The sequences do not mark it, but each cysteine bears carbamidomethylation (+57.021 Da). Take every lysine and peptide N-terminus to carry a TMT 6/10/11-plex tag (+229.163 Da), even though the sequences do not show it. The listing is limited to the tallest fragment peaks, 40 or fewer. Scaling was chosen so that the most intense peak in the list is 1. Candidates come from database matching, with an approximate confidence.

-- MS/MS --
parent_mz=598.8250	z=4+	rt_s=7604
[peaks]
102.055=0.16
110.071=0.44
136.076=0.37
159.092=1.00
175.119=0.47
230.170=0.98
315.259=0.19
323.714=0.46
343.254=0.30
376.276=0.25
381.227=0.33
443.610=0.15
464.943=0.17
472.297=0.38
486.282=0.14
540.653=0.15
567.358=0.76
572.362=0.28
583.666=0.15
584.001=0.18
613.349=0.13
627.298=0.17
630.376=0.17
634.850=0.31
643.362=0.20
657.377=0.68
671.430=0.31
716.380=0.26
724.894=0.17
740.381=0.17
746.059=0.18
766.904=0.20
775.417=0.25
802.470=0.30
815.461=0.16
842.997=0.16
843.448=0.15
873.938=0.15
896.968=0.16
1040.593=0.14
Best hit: IEQGWTYGPVRDDNKR (confident)
Theoretical neutral mass: 2391.2701 Da
Explained intensity: 62%
Cleavages seen: 10 of 15
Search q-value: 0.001
Source protein: Ryanodine receptor 1 (Ryr1, E9PZQ0)
Location: 888-903
Protein's organism: Mus musculus
Precursor neutral mass: 2391.271 Da
Labelled peaks:
159.092,imm. W
230.170,cleaved tag
657.377,b4
175.119,y1
323.714,y3++
472.297,b2
136.076,imm. Y
381.227,y4++
634.850,y9-NH3++
343.254,b1
572.362,a3
716.380,y10-NH3++
775.417,y11++
643.362,y9++
766.904,y11-NH3++
315.259,a1
724.894,y10++
102.055,imm. E
896.968,y13++
873.938,b13++

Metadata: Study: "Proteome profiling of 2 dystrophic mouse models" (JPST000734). The origin of the sample is Mus musculus. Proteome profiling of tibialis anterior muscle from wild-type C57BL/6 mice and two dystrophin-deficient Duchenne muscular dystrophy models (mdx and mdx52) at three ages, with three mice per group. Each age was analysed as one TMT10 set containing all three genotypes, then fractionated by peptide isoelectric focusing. The sample: strain: C57BL/6 background; material: tibialis anterior muscle; health: mixed: healthy and Duchenne muscular dystrophy models; time: 16 weeks of age; multiplexed genotypes: wild type, mdx, mdx52 (3 mice each). Digestion enzyme: trypsin. These are HCD spectra acquired on Q Exactive.